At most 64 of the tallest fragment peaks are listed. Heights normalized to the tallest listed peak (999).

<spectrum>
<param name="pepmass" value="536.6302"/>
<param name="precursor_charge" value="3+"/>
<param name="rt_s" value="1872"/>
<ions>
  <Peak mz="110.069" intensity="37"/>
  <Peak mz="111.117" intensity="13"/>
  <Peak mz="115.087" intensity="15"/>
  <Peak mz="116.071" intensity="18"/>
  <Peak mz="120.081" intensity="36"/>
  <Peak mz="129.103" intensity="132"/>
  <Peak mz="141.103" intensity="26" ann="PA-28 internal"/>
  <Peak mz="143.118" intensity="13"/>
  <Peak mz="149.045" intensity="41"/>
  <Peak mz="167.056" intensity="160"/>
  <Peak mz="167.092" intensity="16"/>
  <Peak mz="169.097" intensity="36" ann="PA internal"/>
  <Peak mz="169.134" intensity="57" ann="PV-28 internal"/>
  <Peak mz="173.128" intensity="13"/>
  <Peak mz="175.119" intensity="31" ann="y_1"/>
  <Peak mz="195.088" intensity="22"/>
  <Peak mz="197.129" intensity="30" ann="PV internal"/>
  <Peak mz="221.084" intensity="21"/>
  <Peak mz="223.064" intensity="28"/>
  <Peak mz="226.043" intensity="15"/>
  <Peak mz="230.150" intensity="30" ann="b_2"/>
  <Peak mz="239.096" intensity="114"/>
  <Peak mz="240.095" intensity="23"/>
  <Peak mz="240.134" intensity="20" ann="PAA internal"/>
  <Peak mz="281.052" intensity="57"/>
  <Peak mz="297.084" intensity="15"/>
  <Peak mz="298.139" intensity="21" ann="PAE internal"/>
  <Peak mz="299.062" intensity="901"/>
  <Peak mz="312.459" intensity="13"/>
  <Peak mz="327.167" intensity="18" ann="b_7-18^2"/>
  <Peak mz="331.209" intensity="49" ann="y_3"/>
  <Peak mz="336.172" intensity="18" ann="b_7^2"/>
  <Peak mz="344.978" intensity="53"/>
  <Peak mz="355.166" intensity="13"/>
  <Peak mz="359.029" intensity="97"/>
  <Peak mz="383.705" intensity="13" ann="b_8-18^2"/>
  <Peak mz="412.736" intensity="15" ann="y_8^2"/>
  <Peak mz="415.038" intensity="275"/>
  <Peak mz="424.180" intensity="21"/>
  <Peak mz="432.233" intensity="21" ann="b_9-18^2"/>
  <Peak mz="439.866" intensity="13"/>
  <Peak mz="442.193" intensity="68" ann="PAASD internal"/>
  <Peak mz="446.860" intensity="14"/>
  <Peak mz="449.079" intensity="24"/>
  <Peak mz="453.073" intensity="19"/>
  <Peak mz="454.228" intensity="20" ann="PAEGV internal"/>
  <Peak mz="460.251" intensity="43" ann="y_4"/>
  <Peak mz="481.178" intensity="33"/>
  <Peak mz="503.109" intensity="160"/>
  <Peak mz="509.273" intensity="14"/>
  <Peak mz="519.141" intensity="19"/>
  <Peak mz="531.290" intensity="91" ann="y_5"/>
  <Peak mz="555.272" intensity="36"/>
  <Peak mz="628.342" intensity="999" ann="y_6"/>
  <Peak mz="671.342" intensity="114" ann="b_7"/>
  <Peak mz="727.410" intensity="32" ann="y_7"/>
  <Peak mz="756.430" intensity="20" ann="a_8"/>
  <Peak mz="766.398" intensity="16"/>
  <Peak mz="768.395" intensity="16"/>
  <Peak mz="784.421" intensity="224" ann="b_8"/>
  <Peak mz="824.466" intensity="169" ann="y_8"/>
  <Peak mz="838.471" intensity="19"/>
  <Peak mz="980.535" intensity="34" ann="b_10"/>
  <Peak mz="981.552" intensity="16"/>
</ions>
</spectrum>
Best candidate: TKPAASDLPVPAEGVR
Reliability: confident
Mods: none
Elemental formula: C70H118N20O23
Share of listed intensity explained: 46%
Bonds covered: 9 of 15
Taxon: Homo sapiens
Observed mass: 1606.869 Da

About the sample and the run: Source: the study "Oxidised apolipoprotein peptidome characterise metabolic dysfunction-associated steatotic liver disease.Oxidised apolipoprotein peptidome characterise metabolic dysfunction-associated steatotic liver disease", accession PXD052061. The specimen is from Homo sapiens. Conditions of this sample: material: serum. Protease digestion: not performed. MS used: Q Exactive.